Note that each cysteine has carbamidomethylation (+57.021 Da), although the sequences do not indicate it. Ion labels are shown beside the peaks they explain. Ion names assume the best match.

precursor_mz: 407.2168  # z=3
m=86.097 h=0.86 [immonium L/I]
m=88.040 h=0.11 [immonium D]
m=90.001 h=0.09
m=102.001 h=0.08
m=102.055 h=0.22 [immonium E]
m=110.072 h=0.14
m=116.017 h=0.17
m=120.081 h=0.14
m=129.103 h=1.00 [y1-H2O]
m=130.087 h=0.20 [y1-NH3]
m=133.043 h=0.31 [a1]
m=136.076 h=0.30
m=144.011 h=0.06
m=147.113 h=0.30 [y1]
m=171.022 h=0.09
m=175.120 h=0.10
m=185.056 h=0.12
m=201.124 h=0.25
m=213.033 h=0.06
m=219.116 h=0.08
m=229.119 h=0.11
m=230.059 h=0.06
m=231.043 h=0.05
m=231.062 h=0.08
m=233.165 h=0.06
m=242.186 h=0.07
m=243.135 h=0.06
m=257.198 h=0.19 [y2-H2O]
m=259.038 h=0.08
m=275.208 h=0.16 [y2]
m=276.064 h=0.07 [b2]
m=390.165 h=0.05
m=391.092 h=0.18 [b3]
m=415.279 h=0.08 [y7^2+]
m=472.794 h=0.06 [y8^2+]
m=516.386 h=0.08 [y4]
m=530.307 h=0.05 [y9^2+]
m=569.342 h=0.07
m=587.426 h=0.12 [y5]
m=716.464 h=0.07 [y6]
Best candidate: CDDLEALKKK (0.99)
Mass error: +0.6 ppm | Bonds covered: 8 of 9 | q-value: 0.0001 | From protein: Integrin beta-1 (Itgb1, P09055) | Position in protein: 64-73 | Protein's organism: Mus musculus | Observed mass: 1218.629 Da

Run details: In terms of species, the sample is from Mus musculus. The sample: strain: GAN-KP gastric cancer cells; material: extracellular vesicles from conditioned medium. Enzyme used for proteolysis: trypsin. Data were collected on Q Exactive.